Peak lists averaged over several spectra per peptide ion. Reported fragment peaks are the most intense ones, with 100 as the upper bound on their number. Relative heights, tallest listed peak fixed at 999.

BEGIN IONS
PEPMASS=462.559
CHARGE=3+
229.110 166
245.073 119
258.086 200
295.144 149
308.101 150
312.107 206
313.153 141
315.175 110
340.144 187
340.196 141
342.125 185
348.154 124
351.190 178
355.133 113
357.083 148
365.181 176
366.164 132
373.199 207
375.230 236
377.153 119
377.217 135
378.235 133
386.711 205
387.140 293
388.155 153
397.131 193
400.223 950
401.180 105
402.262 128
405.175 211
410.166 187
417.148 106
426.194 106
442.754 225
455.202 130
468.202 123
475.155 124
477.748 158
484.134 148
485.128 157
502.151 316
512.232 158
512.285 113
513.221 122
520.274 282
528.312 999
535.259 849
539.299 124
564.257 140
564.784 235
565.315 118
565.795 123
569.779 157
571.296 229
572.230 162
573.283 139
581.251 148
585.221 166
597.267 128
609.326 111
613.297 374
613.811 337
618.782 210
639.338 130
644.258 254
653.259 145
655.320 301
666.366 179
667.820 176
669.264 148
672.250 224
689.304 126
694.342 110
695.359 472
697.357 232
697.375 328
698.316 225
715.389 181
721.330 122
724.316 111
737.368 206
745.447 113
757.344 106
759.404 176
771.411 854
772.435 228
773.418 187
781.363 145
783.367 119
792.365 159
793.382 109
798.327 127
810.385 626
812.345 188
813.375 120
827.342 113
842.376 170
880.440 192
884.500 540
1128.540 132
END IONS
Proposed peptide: C(cam)PDELGWKPQR
Probability correct: 0.99
Mods: carbamidomethylation on C1
Elemental formula: C60H92N18O18S
Matched intensity: 30%
Residues the ladder does not order: D3-E4, P9-R11
Peak assignments: 400.223 [y3 +PQR]; 528.312 [y4 +K]; 771.411 [y6 +GW]; 884.500 [y7 +L]; 442.754 [y7++]; 1128.540 [y9 +DE]; 564.784 [y9++]; 613.297 [y10++ +P]; 258.086 [b2 +C(cam)P]; 502.151 [b4 +DE]; 672.250 [b6 +LG]; 697.375 [y5-NH3]; 484.134 [b4-H2O]; 597.267 [b10-H2O++]; 644.258 [a6]; 342.125 [internal PDE]; 455.202 [internal PDEL]; 512.232 [internal PDELG]

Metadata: Species of origin: Zea mays. Frag. method: CID.